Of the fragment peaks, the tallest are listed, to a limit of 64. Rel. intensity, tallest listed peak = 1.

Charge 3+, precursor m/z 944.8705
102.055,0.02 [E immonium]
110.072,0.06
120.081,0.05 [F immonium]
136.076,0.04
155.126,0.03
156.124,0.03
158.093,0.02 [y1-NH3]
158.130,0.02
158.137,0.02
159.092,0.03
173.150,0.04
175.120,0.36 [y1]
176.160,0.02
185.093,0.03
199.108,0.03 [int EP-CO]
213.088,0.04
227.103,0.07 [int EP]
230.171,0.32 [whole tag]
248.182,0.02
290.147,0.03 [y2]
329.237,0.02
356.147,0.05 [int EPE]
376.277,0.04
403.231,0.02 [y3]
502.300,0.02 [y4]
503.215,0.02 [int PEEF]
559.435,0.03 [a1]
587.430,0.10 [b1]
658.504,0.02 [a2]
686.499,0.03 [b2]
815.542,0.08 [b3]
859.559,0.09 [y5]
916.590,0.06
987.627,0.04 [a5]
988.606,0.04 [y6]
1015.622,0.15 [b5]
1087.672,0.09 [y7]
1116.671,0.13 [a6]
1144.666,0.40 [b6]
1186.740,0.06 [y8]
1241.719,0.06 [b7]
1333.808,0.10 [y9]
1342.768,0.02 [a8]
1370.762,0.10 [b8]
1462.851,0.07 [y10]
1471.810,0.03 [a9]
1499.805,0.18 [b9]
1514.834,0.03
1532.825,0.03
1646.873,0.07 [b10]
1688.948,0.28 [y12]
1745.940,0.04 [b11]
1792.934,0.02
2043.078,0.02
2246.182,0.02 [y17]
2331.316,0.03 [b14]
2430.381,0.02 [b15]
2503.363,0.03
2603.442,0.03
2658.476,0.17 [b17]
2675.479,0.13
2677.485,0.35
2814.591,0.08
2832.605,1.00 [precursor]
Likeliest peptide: (+229.16)-K(+229.16)VEEAEPEEFVVEK(+229.16)VLDR
Est. probability: 0.99
PTMs: a TMT 6/10/11-plex tag on the N-terminus, a TMT 6/10/11-plex tag on K1 and a TMT 6/10/11-plex tag on K14
Calculated monoisotopic mass: 2831.5889 Da
Precursor mass error: +0.3 ppm
Bond coverage: 16 of 17
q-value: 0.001
Source protein: Chromobox protein homolog 3 (CBX3, Q13185)
Stretches of unproven order: E4-A5

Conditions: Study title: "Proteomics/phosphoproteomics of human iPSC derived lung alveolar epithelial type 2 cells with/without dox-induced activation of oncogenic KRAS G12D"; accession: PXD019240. Sample source (organism): Homo sapiens. Sample conditions: strain: iPSC line with NKX2-1 GFP and SFTPC tdTomato reporters; material: iPSC-derived alveolar epithelial type 2 cells; genotype: doxycycline-inducible KRAS G12D in AAVS1; extract: whole proteome; tmt mix: doxycycline vs vehicle. The digesting enzyme was trypsin. Measured on Q Exactive HF-X. Where isotope peaks gave a fragment's charge, it was converted to its singly charged m/z.